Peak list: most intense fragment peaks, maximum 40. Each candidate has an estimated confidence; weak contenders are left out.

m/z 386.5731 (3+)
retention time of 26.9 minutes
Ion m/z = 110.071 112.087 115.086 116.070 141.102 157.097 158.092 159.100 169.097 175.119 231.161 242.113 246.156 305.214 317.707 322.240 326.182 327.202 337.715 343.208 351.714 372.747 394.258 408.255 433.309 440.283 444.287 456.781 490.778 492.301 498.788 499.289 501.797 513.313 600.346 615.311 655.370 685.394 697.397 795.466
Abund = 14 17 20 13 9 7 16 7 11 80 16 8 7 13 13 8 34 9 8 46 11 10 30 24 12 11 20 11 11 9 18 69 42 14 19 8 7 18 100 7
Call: [TMTpro]-RAVSPPAR
Probability correct: 0.90
Calculated mass: 1156.7001 Da
Precursor error: -2.3 ppm
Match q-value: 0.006
From protein: Cysteine-rich secretory protein 3 (CRISP3, P54108)
Protein positions: 51-58
Protein's organism: Homo sapiens
Residues the ladder does not order: A2-P5
Ion assignments:
112.09 → Imm-R-NH3
141.10 → PA-CO internal
158.09 → y1-NH3
169.10 → PA internal
175.12 → y1
231.16 → b1^2
246.16 → y2
305.21 → intact tag
326.18 → y3-NH3
343.21 → y3
408.26 → b5^2
456.78 → b6^2
492.30 → b7^2
697.40 → y7

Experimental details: organism=Homo sapiens. Peptides were generated by digestion with trypsin. The fragmentation method was HCD, and the measurements were made on Orbitrap Exploris 480.